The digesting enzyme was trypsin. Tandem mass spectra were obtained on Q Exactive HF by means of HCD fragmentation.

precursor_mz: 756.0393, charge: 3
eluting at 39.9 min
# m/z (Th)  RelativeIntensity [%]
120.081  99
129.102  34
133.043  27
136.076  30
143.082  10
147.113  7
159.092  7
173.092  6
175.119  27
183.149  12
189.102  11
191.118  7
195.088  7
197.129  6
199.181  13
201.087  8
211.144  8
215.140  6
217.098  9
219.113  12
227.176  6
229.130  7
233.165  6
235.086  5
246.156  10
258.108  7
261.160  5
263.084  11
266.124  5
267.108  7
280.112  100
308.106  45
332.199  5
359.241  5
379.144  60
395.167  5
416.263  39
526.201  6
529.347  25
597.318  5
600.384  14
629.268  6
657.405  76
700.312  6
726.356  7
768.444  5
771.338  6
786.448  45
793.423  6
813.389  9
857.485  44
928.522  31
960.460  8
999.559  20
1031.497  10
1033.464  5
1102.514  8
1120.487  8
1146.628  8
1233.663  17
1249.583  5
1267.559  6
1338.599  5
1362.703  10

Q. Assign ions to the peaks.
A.
ion	m/z
y1 +R	175.119
y2 +A	246.156
y3 +I	359.241
y4 +G	416.263
y5 +I	529.347
y6 +A	600.384
y7 +G	657.405
y8 +E	786.448
y9 +A	857.485
y10 +A	928.522
y11 +A	999.559
y12 +F	1146.628
y13 +S	1233.663
y14 +E	1362.703
b2 +C[Carbamidomethyl]F	308.106
b3 +A	379.144
b9	1033.464
b10 +S	1120.487
b11 +F	1267.559
b12 +A	1338.599
y2-17	229.130
y8-18	768.444
a1	133.043
a2	280.112
int. AA	143.082
int. AE-28	173.092
int. FA-28	191.118
int. GH	195.088
int. AE	201.087
int. FA	219.113
int. FL-28	233.165
int. AEG	258.108
int. FL	261.160
int. AGH	266.124
int. HE	267.108
int. AFL	332.199
int. AGHE	395.167
immonium F	120.081

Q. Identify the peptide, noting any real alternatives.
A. C[Carbamidomethyl]FAFLAGHESFAAAEGAIGIAR [99%]

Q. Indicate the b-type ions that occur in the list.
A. b2, b3, b9, b10, b11 and b12.

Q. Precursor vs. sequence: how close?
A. The expected m/z is 756.0406, making the error -1.8 ppm.

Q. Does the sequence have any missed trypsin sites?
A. Missed sites: 0.

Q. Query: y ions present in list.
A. y1, y2, y3, y4, y5, y6, y7, y8, y9, y10, y11, y12, y13 and y14.